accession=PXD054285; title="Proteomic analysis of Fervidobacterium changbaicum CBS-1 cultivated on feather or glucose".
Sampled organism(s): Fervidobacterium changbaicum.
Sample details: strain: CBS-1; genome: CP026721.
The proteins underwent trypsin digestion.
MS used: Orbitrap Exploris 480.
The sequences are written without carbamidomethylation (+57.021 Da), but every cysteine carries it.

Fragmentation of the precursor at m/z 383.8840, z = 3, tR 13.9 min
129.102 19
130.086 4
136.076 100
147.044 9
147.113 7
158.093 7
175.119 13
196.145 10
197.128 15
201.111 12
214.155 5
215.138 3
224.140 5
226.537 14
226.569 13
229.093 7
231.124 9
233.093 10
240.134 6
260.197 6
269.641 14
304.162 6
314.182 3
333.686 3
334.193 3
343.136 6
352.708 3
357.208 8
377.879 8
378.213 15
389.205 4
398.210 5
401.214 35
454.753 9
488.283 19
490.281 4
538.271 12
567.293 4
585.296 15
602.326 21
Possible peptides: {"QLLEKHPER": "secure, 99%"}
Mods: none
Calculated monoisotopic mass: 1148.6302 Da
Intensity explained: 33%
Cleavages seen: 7 of 8
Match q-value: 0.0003
Neutral mass: 1148.630 Da
Fragment annotation: 158.093: y1-NH3 | 175.119: y1 | 201.111: y3^2+ | 214.155: a2 | 224.140: b2-H2O | 269.641: y4^2+ | 304.162: y2 | 333.686: y5^2+ | 377.879: precursor-H2O^3+ | 378.213: precursor-NH3^3+ | 389.205: y6-H2O^2+ | 398.210: y6^2+ | 401.214: y3 | 454.753: y7^2+ | 538.271: y4